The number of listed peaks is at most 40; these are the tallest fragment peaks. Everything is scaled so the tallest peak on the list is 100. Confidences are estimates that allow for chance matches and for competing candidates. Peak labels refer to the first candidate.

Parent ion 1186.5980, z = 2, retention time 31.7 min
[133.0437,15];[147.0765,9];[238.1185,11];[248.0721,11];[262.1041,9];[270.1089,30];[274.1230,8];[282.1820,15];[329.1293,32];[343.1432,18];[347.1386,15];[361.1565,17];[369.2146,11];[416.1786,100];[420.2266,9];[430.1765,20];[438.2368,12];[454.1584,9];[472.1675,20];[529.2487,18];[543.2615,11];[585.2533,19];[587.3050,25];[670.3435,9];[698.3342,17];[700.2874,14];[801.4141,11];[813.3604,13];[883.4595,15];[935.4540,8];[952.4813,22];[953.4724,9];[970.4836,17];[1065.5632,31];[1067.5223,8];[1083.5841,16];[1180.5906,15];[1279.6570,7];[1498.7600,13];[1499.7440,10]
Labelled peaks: 147.08 = y1 +Q, 262.10 = y2 +D, 416.18 = y4 +PG, 801.41 = y7 +K(+57.02)SL, 1498.76 = y14, 347.14 = b3 +VSC(+57.02), 329.13 = b3-H2O, 529.25 = b5-H2O, 953.47 = b9-H2O, 970.48 = b18-NH3 2+, 270.11 = internal DPG, 343.14 = internal SC(+57.02)L-H2O, 361.16 = internal SC(+57.02)L, 472.17 = internal PGDSD, 585.25 = internal PGDSDI, 133.04 = imm C(cam)
Top hit: VSC(+57.02)LSIVDPGDSDIIK(+57.02)SLPGDQ (prob. 0.20) or VSC(+57.02)LSIVDPGDSDIIK(+57.02)SIPGDQ (prob. 0.20)
Measured neutral mass: 2371.181 Da

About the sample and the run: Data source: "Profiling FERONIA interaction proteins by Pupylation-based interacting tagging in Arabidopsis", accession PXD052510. Origin (species): Arabidopsis thaliana. Recorded for this sample: strain: Col-0; extract: anti-FLAG immunoprecipitation of pupylated proteins. The protein sample was treated with trypsin for digestion. Measured on Orbitrap Fusion Lumos (HCD).